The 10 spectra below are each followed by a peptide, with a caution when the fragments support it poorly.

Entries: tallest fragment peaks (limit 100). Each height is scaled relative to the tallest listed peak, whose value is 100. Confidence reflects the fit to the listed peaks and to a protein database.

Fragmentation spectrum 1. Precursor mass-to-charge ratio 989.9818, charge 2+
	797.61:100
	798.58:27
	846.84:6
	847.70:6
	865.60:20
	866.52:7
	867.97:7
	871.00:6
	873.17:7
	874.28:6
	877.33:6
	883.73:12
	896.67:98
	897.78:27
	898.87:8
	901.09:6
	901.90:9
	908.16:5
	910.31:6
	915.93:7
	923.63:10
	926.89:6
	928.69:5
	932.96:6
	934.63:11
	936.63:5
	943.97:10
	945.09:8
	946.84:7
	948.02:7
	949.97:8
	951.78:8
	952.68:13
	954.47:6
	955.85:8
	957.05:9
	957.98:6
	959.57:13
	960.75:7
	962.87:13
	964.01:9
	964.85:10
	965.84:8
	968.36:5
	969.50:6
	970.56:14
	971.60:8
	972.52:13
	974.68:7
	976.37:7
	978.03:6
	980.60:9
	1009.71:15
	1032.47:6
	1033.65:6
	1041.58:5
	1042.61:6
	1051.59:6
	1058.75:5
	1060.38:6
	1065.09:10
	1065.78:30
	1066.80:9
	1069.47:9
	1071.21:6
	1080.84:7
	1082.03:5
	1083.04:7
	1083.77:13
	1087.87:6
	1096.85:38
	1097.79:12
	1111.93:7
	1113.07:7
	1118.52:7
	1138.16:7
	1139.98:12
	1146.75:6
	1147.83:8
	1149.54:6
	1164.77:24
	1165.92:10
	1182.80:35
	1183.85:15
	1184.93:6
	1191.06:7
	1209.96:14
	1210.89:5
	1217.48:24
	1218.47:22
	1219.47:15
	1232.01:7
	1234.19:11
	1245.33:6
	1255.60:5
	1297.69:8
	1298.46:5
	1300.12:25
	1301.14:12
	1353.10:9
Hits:
1. AYETSW[Dioxidation]LSIVPWGFYK (35%)
Annotated peaks: 797.61 is y6, 798.58 is y6 isotope, 865.60 is b7-H2O, 866.52 is b7-H2O isotope, 883.73 is b7, 896.67 is y7, 897.78 is y7 isotope, 952.68 is b8-H2O, 970.56 is b8, 971.60 is b8 isotope, 1009.71 is y8, 1065.78 is b9-H2O, 1066.80 is b9-H2O isotope, 1083.77 is b9, 1096.85 is y9, 1097.79 is y9 isotope, 1164.77 is b10-H2O, 1165.92 is b10-H2O isotope, 1182.80 is b10, 1183.85 is b10 isotope, 1209.96 is y10, 1210.89 is y10 isotope

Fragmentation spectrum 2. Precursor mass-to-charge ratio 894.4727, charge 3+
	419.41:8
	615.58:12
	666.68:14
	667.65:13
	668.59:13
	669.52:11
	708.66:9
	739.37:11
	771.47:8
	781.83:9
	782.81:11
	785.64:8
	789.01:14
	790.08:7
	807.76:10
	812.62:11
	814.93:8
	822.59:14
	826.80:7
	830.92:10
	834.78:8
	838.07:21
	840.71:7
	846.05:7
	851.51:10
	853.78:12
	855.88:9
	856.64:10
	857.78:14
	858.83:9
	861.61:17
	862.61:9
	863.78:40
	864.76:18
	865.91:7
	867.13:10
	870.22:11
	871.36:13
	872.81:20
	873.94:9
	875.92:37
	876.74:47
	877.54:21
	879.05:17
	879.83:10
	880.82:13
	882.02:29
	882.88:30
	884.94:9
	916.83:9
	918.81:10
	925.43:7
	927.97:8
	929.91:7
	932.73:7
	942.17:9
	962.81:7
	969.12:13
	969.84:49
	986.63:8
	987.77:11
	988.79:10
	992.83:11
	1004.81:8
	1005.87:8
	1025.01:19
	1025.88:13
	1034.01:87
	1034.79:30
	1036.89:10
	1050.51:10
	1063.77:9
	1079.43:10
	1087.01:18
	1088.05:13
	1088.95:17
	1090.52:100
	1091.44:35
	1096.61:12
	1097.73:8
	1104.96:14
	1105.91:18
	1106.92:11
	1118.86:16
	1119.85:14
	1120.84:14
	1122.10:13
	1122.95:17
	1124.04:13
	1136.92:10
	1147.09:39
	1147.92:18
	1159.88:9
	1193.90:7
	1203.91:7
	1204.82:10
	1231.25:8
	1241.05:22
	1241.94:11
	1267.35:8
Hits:
1. VTGMLLEMDQTEILHLLEAPDALK as its M+1 isotope (95%)
Modifications: none
Backbone bonds with an ion: 7 of 23
Annotated peaks: 615.58 is b6, 856.64 is y8 or b15++, 875.92 is b8, 962.81 is a9, 969.84 is y9, 1034.01 is y18++, 1090.52 is y19++, 1118.86 is b10, 1119.85 is b10 isotope, 1147.09 is y20++, 1241.05 is y22++

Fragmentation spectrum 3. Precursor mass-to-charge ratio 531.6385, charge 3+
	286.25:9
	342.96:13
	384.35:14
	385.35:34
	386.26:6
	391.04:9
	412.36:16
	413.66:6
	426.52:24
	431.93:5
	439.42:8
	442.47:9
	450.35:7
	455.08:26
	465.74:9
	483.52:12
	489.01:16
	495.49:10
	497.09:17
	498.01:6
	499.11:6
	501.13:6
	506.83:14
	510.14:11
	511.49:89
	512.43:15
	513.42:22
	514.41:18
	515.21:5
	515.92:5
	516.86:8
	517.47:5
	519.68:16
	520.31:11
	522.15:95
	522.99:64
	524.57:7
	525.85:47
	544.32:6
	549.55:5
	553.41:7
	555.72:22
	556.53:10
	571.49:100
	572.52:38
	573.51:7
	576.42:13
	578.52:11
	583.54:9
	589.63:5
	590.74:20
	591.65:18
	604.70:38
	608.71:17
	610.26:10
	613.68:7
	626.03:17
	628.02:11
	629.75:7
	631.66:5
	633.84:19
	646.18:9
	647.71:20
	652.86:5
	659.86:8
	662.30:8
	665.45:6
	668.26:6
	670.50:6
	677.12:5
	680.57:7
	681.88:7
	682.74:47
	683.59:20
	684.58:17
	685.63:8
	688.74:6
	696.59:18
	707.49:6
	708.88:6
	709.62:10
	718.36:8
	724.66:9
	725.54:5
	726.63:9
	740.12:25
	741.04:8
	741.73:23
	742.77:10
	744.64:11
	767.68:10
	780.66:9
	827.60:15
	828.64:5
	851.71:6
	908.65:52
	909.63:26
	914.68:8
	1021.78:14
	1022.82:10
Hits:
1. VGAAIAPEAAGIWPLR as its M+1 isotope (99%)
Modifications: none
Backbone bonds with an ion: 11 of 15
Annotated peaks: 385.35 is y3, 386.26 is y3 isotope, 391.04 is b9++, 412.36 is b5, 426.52 is b10++, 442.47 is y8++, 455.08 is b11++, 483.52 is b6, 506.83 is y9++, 511.49 is b12++, 553.41 is y4-H2O, 555.72 is y10++, 571.49 is y4, 572.52 is y4 isotope, 604.70 is b13++, 647.71 is y12++, 682.74 is y13++, 741.73 is y6, 742.77 is y6 isotope, 780.66 is b9, 851.71 is b10, 908.65 is b11, 909.63 is b11 isotope, 1021.78 is b12, 1022.82 is b12 isotope

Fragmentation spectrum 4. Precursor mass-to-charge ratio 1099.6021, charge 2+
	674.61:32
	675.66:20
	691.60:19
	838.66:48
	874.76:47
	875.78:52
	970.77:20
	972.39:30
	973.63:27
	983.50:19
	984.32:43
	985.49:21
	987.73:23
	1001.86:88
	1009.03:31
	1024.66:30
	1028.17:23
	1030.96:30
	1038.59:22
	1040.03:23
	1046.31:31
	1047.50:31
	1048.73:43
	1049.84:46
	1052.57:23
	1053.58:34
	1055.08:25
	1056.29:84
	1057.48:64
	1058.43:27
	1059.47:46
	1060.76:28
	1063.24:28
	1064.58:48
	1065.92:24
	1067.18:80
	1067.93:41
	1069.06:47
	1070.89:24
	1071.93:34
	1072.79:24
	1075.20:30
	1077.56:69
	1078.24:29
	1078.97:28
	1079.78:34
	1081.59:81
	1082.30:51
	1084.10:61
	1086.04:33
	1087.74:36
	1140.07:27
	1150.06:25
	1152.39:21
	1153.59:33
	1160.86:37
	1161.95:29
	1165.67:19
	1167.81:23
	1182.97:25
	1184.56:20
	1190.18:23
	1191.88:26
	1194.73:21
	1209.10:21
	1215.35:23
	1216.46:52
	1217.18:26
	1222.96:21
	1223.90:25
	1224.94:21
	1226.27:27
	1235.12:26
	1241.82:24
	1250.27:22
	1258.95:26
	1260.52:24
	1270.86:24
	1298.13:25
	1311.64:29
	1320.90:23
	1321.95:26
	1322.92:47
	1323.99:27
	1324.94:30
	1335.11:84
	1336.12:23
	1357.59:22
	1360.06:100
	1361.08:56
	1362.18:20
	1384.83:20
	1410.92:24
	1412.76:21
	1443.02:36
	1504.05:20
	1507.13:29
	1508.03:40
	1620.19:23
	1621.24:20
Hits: unidentified

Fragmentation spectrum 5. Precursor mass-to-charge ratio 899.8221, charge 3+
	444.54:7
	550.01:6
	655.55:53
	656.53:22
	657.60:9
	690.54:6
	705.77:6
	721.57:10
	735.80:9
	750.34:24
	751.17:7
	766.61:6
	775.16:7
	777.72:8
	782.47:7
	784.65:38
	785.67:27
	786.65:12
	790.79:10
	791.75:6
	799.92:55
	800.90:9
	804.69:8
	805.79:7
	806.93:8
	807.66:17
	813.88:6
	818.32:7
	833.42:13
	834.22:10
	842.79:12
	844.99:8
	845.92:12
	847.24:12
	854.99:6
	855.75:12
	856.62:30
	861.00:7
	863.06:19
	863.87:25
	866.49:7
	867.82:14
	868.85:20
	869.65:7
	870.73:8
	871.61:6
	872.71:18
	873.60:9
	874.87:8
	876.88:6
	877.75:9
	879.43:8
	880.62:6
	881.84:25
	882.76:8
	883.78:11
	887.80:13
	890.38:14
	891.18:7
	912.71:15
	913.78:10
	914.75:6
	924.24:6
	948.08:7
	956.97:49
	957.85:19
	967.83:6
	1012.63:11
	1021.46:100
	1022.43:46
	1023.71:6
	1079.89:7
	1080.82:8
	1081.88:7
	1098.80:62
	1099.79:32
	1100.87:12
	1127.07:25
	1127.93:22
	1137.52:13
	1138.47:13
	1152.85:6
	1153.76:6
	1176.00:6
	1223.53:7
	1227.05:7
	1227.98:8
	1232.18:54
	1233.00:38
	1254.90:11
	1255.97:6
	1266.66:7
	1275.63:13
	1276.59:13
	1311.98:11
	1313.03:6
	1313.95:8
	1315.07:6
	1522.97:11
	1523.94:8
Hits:
1. STAYPAVKPVIVSAGGVWQEPNPISK as its M+2 isotope (50%)
2. STAYPAVKPVIVSAGGVWQ[Deamidated]EPNPISK as its M+1 isotope (50%)
Annotated peaks (first sequence): 444.54 is y4, 550.01 is y9++, 655.55 is y6, 656.53 is y6 isotope, 690.54 is b7, 721.57 is b15++, 735.80 is y14++, 750.34 is b16++, 766.61 is y7-H2O, 784.65 is y7, 790.79 is b17-H2O++, 799.92 is b17++, 883.78 is b18-H2O++, 912.71 is y8, 913.78 is y8 isotope, 956.97 is b19++, 1021.46 is b20++, 1098.80 is y9, 1099.79 is y9 isotope, 1127.07 is b22++, 1137.52 is y22++, 1227.05 is b12, 1275.63 is b25++, 1311.98 is y12, 1313.03 is y12 isotope, 1313.95 is b13, 1315.07 is b13 isotope

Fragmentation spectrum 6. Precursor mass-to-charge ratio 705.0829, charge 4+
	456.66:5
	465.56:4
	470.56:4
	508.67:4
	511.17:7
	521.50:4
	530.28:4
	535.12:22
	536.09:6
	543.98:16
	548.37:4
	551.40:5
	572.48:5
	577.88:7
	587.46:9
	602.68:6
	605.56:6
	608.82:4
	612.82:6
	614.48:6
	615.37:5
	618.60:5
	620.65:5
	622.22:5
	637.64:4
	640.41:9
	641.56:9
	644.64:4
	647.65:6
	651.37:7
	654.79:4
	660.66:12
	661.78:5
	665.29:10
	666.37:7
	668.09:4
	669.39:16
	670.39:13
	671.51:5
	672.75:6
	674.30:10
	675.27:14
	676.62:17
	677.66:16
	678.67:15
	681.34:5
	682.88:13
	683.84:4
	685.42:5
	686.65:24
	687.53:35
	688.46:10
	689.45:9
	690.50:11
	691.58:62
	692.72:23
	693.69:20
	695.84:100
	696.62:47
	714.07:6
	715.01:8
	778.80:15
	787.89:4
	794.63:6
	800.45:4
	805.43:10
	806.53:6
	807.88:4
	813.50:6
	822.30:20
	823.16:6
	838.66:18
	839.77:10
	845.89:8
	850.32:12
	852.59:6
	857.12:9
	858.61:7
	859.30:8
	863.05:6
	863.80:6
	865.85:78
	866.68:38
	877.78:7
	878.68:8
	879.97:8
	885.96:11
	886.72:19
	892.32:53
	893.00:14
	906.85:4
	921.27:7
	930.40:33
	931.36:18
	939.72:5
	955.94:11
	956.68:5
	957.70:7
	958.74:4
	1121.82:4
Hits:
1. AATGVHADAYESSEAHPQTSTVEEISK as its M+2 isotope (80%)
2. AATGVHADAYESSEAHPQ[Deamidated]TSTVEEISK as its M+1 isotope (20%)
Annotated peaks (first sequence): 543.98 is b11++, 778.80 is y14++, 805.43 is y7, 806.53 is y7 isotope, 822.30 is y15++, 865.85 is y16++, 892.32 is y8, 930.40 is y17++

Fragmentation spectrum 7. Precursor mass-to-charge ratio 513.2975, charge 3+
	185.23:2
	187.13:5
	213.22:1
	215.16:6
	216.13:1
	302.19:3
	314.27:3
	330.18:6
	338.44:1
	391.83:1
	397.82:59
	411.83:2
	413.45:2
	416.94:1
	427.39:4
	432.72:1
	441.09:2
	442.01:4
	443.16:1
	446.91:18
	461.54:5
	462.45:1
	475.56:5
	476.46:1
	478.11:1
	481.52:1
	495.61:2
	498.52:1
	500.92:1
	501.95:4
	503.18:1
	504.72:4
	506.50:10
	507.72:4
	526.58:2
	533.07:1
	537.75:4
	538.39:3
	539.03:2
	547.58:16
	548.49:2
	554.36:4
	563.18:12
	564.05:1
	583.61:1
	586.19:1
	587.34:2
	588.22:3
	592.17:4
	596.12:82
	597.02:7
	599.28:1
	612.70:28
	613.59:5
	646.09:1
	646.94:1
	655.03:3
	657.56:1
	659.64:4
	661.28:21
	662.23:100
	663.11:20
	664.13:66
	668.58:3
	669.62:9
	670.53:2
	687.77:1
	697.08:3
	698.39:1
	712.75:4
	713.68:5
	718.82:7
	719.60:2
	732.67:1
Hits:
1. TLVVIGTADLLHER as its M+1 isotope (99%)
Modifications: none
Backbone bonds with an ion: 6 of 13
Annotated peaks: 187.13 is a2, 215.16 is b2, 314.27 is b3, 441.09 is y3, 506.50 is y9++, 554.36 is y4, 563.18 is y10++, 612.70 is y11++, 662.23 is y12++

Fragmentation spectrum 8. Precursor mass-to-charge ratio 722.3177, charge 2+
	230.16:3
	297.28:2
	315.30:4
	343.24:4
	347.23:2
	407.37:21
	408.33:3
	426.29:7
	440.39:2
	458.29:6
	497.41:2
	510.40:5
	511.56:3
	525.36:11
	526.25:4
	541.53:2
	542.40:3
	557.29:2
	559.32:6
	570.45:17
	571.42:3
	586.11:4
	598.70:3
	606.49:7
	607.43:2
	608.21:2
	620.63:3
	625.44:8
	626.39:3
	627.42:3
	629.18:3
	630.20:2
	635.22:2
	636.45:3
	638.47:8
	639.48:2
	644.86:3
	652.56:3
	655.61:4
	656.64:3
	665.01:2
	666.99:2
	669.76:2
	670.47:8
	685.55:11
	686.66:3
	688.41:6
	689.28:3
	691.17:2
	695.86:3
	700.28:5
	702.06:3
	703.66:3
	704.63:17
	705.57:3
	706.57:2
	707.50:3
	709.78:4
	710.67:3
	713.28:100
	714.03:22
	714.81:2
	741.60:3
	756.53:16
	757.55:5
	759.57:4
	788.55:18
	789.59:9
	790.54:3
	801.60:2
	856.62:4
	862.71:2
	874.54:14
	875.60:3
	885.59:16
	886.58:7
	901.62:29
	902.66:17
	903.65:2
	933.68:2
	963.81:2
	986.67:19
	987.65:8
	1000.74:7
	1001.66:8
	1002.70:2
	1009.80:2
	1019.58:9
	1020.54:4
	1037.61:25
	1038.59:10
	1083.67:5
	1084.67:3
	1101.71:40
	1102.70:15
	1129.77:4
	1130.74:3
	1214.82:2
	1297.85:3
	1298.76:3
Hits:
1. N[Deamidated]GGLDTEADYPYK (98%)
Modifications: deamidation on N1
Mass error: +0.5 ppm
Backbone bonds with an ion: 10 of 12
Annotated peaks: 230.16 is b3, 315.30 is a4, 407.37 is y3, 408.33 is y3 isotope, 440.39 is b5-H2O, 458.29 is b5, 559.32 is b6, 570.45 is y4, 571.42 is y4 isotope, 636.45 is y11++, 670.47 is b7-H2O, 685.55 is y5, 686.66 is y5 isotope, 688.41 is b7, 689.28 is b7 isotope, 713.28 is p-H2O++, 756.53 is y6, 757.55 is y6 isotope, 759.57 is b8, 874.54 is b9, 875.60 is b9 isotope, 885.59 is y7, 886.58 is y7 isotope, 986.67 is y8, 987.65 is y8 isotope, 1019.58 is b10-H2O, 1037.61 is b10, 1038.59 is b10 isotope, 1083.67 is y9-H2O, 1101.71 is y9, 1102.70 is y9 isotope, 1297.85 is b12, 1298.76 is b12 isotope

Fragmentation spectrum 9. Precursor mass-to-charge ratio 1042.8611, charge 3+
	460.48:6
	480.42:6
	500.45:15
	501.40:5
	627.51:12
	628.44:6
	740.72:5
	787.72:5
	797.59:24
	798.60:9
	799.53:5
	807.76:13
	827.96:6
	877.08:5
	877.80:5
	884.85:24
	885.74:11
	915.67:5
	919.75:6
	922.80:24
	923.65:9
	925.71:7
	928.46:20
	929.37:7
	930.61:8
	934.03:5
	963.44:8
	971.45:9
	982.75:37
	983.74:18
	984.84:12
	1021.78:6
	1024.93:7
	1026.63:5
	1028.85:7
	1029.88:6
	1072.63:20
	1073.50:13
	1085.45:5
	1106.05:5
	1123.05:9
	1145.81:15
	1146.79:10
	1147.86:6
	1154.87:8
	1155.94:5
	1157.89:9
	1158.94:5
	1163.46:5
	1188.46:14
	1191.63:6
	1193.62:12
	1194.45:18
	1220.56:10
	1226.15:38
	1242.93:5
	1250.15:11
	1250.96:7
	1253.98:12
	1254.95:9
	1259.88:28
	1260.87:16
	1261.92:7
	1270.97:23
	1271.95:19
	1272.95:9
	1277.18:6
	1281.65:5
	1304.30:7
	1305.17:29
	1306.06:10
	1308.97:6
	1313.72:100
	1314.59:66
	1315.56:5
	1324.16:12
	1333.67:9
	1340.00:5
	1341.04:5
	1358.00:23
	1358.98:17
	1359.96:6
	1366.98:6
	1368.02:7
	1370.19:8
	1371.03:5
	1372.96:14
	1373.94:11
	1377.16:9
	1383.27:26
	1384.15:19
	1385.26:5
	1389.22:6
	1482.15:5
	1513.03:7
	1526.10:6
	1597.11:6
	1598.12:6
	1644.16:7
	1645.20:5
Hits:
1. SGELLPFGNLELSPAAGVLN[Deamidated]YGQGLFEGM[Oxidation]K as its M+1 isotope (85%)
Modifications: deamidation on N20 and oxidation on M29
Backbone bonds with an ion: 16 of 29
Annotated peaks: 480.42 is y4, 500.45 is b5, 501.40 is b5 isotope, 627.51 is y5, 628.44 is y5 isotope, 740.72 is y6, 797.59 is y7, 798.60 is y7 isotope, 915.67 is b9, 925.71 is y8, 982.75 is y9, 983.74 is y9 isotope, 1028.85 is b10, 1145.81 is y10, 1146.79 is y10 isotope, 1157.89 is b11, 1158.94 is b11 isotope, 1163.46 is y22++, 1253.98 is b12-NH3, 1254.95 is b12-NH3 isotope, 1270.97 is b12, 1271.95 is b12 isotope, 1313.72 is y25++, 1324.16 is b26++, 1340.00 is b13-H2O, 1341.04 is b13-H2O isotope, 1358.00 is b13, 1358.98 is b13 isotope, 1513.03 is y14-NH3, 1526.10 is b15, 1597.11 is b16, 1598.12 is b16 isotope

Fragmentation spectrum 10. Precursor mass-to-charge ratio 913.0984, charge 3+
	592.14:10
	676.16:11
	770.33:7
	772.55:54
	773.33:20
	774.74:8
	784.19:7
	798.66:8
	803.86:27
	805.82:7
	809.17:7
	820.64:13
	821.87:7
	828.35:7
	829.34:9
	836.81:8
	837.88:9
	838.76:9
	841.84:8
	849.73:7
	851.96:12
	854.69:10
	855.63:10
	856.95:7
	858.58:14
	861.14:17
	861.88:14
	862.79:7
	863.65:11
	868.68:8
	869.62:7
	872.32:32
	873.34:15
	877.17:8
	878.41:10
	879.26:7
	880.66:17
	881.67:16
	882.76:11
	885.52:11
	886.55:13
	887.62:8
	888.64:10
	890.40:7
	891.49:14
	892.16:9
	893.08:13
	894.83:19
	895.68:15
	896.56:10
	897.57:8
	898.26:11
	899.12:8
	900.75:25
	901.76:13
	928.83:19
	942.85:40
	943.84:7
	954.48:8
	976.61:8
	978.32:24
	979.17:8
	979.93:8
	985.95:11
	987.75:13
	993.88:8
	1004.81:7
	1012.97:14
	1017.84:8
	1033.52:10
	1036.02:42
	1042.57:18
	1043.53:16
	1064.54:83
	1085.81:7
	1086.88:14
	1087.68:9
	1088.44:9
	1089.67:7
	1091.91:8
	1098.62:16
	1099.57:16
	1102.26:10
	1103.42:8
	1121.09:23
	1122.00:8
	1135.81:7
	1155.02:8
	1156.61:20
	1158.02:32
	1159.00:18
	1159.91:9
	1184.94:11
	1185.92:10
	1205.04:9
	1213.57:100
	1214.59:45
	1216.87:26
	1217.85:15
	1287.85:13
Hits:
1. YFGGDLQVISM[Oxidation]EGYGTDAYLHLN[Deamidated]R as its M+1 isotope (40%)
2. YFGGDLQVISM[Oxidation]EGYGTDAYLHLNR as its M+2 isotope (15%)
3. YFGGDLQ[Deamidated]VISM[Oxidation]EGYGTDAYLHLNR as its M+1 isotope (5%)
Annotated peaks (first sequence): 872.32 is y15++, 928.83 is y16++, 1042.57 is y18++ or b19++, 1156.61 is y20++, 1213.57 is y22++

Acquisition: Species sampled: Selaginella moellendorffii. For digestion, trypsin was used. Data were collected on Orbitrap Fusion Lumos. Expect fragment mass errors of up to 0.5 m/z.